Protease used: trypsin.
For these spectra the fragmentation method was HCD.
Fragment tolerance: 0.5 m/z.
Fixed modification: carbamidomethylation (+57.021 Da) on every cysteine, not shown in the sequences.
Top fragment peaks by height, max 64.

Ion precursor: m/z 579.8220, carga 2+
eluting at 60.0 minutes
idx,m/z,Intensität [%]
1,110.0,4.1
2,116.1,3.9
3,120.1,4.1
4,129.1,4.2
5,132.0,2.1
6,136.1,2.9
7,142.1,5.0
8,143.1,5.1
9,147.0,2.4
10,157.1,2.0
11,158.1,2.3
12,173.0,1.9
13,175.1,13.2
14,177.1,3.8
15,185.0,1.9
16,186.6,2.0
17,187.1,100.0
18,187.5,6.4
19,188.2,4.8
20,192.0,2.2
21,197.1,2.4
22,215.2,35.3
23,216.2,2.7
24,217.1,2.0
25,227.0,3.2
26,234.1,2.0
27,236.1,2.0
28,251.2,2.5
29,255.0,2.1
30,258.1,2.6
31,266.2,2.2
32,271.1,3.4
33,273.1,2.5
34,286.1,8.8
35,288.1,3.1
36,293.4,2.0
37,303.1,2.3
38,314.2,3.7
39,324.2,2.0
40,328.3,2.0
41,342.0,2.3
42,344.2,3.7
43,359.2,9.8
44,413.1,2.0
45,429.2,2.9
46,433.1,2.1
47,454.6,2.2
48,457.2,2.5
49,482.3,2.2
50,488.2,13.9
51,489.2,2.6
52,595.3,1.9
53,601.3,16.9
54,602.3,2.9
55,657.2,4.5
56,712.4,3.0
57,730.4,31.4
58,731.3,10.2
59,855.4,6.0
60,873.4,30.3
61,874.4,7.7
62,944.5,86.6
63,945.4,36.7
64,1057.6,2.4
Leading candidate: TLARWVEQR (prob. 0.70); QAARELSVQR via the M+1 peak (prob. 0.05); TLAWRVEQR (prob. 0.05)
Neutral mass: 1157.629 Da
Ions assigned under the best match:
  157.1 y1-18
  158.1 y1-17
  175.1 y1
  187.1 a2
  197.1 b2-18
  215.2 b2
  258.1 a3
  266.2 y4^2+
  286.1 b3
  303.1 y2
  359.2 y5^2+
  855.4 y6-18
  873.4 y6
  874.4 y6 iso1
  944.5 y7
  945.4 y7 iso1
  1057.6 y8